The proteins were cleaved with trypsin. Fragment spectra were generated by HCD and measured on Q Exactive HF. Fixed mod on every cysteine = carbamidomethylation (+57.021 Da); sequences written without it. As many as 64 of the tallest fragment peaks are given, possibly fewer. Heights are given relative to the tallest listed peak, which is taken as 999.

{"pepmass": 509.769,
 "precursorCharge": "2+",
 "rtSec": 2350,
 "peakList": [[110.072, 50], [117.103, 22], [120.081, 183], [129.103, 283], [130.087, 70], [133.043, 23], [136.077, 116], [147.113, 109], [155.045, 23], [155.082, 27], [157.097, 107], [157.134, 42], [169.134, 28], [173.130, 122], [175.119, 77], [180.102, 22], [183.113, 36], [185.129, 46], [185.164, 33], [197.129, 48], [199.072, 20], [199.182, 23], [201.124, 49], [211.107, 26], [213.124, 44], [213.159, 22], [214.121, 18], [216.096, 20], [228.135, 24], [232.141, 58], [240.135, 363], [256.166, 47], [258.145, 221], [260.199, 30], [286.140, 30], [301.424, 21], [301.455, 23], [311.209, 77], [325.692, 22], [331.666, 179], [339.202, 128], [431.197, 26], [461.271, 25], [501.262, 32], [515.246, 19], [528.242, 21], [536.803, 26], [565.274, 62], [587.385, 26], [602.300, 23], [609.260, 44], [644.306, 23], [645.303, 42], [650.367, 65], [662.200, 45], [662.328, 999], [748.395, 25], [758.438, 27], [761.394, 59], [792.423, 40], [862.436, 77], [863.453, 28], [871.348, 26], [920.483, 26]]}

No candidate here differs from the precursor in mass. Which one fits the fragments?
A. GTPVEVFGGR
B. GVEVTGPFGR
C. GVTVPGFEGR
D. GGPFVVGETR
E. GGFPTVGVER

C

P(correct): 0.99
Fragment annotation: 175.119 y1, 232.141 y2, 565.274 y5, 662.328 y6, 331.666 y6 2+, 761.394 y7, 862.436 y8, 157.097 b2, 258.145 b3, 645.303 y6-NH3, 240.135 b3-H2O, 339.202 b4-H2O, 129.103 a2, 501.262 parent-NH3 2+, 155.082 int PG, 169.134 int VP-CO, 173.130 int VT-CO, 183.113 int VT-H2O, 197.129 int VP, 201.124 int VT, 120.081 F immonium